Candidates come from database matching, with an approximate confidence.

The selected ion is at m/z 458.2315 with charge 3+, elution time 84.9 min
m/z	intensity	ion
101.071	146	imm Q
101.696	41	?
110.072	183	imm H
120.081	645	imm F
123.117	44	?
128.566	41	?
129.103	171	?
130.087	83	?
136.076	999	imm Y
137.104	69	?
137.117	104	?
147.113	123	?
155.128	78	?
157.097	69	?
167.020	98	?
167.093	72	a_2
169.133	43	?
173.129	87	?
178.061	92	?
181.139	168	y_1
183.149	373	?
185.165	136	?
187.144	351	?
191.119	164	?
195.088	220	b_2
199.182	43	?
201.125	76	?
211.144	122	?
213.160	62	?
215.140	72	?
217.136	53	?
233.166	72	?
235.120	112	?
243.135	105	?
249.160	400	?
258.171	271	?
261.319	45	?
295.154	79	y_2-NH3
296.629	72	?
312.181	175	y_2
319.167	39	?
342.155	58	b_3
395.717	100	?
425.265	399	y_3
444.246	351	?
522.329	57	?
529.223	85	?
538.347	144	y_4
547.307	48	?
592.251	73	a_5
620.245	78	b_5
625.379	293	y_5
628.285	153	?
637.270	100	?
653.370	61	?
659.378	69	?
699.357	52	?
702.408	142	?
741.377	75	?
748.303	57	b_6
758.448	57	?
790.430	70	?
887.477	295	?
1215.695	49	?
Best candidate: GHFDYQSLLMR(+6.02)
Probability: 0.99
Modifications: a heavy SILAC label on R11 | Chemical formula: C55[13C]6H91N17O17S | Calculated mass: 1371.6701 Da | Intensity explained: 41% | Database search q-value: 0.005 | Neutral mass: 1371.673 Da

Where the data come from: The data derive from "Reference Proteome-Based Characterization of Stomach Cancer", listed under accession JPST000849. Species sampled: Homo sapiens. Recorded for this sample: strain: SNU-1; material: cells; health: stomach cancer; fraction: fraction 7. The sample was digested using trypsin. MS2 spectra: HCD, acquired on Q Exactive.